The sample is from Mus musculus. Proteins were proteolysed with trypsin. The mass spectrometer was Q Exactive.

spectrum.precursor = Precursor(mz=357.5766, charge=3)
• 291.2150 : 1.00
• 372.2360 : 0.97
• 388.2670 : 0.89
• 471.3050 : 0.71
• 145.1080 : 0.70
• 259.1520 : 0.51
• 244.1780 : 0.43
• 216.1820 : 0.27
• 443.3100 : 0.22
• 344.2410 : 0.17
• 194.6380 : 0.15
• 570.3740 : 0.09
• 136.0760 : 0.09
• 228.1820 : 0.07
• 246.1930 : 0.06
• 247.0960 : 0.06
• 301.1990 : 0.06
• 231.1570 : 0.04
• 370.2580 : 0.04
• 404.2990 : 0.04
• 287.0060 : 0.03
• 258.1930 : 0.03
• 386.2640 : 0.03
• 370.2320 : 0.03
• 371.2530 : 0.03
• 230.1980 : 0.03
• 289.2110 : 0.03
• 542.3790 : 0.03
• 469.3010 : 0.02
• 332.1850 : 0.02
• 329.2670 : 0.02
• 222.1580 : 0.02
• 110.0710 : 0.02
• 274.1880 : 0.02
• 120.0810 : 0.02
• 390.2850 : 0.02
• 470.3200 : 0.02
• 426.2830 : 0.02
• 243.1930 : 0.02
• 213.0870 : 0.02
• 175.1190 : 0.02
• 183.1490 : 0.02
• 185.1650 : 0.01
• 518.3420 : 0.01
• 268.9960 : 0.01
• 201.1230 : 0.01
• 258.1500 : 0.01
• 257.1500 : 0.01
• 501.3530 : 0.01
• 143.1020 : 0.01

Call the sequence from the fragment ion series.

In neutral form, the 3+ precursor at m/z 357.5766 has a mass of 1069.708 Da.

y ions: C-terminus first, starting mass water plus a proton (19.018):
y1 291.2150: +272.1972 = K(+144.10)
y2 388.2670: +97.0520 = P
y3 501.3530: +113.0860 = L/I
Mass difference, last y ion to MH+: 569.36 = a gap of unknown composition

b ions read from the N-terminal end; the starting point is a proton (1.007):
b1 259.1520: +258.1447 = N with the terminal +144.10
b2 372.2360: +113.0840 = L/I
b3 471.3050: +99.0690 = V
b4 570.3740: +99.0690 = V
From the last b ion up to MH+ less water: 482.33 = a gap of unknown composition

Match: (+144.10)-NLVVIPK(+144.10), calculated mass 1069.710 Da. Telling L from I takes more than these masses.

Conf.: probable, 95%
Matched peaks: 291.22 [y1], 372.24 [b2], 388.27 [y2], 471.31 [b3], 145.11 [whole tag], 259.15 [b1], 443.31 [a3], 344.24 [a2], 194.64 [y2^2+], 570.37 [b4], 231.16 [a1], 370.26 [y2-18], 542.38 [a4], 274.19 [y1-17], 501.35 [y3]